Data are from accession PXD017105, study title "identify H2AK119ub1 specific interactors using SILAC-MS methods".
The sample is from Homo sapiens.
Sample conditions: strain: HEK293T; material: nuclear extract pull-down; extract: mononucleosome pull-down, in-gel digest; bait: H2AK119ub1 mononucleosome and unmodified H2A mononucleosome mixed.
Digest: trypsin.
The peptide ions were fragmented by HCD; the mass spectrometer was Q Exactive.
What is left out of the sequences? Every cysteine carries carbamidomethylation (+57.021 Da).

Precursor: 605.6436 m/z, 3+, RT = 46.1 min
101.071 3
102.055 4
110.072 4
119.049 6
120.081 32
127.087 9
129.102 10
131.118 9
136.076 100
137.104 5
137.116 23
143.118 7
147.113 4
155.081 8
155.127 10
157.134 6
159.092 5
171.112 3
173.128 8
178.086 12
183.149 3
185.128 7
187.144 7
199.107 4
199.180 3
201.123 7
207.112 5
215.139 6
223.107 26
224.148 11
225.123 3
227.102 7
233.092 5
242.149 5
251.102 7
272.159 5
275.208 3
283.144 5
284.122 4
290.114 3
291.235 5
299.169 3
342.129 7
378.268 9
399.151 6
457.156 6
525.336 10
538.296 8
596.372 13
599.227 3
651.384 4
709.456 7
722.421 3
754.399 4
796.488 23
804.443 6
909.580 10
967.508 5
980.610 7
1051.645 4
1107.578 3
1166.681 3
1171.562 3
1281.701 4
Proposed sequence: YSGPEDDAAISLAFSK[Label:13C(6)15N(2)]K[Label:13C(6)15N(2)]
Match probability: 99%
Modified residues: a heavy SILAC label on K16 and a heavy SILAC label on K17
Elemental formula: C68[13C]12H123N15[15N]4O28
Calculated monoisotopic mass: 1813.9069 Da
Share of listed intensity explained: 74%
Taxon: Homo sapiens
Neutral mass: 1813.909 Da
Residues the ladder does not order: Y1-S2, P4-E5
Assignments: {"102.055": "immonium E", "120.081": "immonium F", "127.087": "internal GP-CO", "136.076": "immonium Y", "137.116": "y1-H2O", "155.081": "internal GP", "155.127": "y1", "157.134": "internal AI-CO", "173.128": "internal IS-CO", "185.128": "internal AI", "199.107": "internal PE-CO", "201.123": "internal IS", "223.107": "a2", "224.148": "internal SK[Label:13C(6)15N(2)]", "227.102": "internal PE", "233.092": "b2-H2O", "251.102": "b2", "272.159": "internal AIS", "284.122": "internal GPE", "290.114": "b3-H2O", "291.235": "y2", "342.129": "internal PED", "378.268": "y3", "399.151": "internal GPED", "457.156": "internal PEDD", "525.336": "y4", "596.372": "y5", "599.227": "internal PEDDAA", "709.456": "y6", "754.399": "y14²⁺", "796.488": "y7", "909.580": "y8", "980.610": "y9", "1051.645": "y10", "1166.681": "y11", "1281.701": "y12"}